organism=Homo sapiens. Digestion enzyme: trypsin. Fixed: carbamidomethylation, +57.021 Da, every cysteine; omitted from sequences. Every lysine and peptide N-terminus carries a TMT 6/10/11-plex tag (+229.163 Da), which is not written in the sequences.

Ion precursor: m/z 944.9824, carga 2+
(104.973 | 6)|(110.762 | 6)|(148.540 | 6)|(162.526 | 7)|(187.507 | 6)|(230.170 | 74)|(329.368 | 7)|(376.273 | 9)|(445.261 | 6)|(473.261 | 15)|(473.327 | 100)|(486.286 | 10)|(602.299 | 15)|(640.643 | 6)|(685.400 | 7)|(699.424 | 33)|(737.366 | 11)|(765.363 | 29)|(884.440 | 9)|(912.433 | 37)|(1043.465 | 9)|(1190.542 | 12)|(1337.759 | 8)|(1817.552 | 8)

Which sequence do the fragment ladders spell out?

The precursor sits at m/z 944.9824 with charge 2+, so the neutral mass is 1887.950 Da.

Take water plus a proton (19.018) as the start and read the y series from the C-terminus:
y1 376.273: +357.255 = K(+229.16)
y2 473.327: +97.054 = P
y4 699.424: +226.097 = possibly E + P (order not shown)
Step from the final y ion to the whole peptide (MH+): 1189.53 = a stretch that the mass alone does not identify

The b ions, taken from the N-terminus, build up from a proton (1.007):
b2 473.261: +472.254 = possibly D + Q, or E + N, or G + W, after taking off the terminal +229.16 (order not shown)
b3 602.299: +129.038 = E
b4 765.363: +163.064 = Y
b5 912.433: +147.070 = F
b6 1043.465: +131.032 = M
b7 1190.542: +147.077 = F

That gives (472.254 Da)EYFMF(226.097 Da)PK; these steps do not settle the rest.

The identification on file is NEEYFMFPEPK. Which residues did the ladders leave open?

472.254: (tmt)-NE, 472.248 by calculation
226.097: PE, 226.095 by calculation
Total: 1887.948 Da calculated, 1887.950 Da from the precursor.

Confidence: almost certain, 99%
Labelled peaks:
230.17	whole tag
376.27	y(1)
445.26	a(2)
473.26	b(2)
473.33	y(2)
602.30	b(3)
699.42	y(4)
737.37	a(4)
765.36	b(4)
884.44	a(5)
912.43	b(5)
1043.47	b(6)
1190.54	b(7)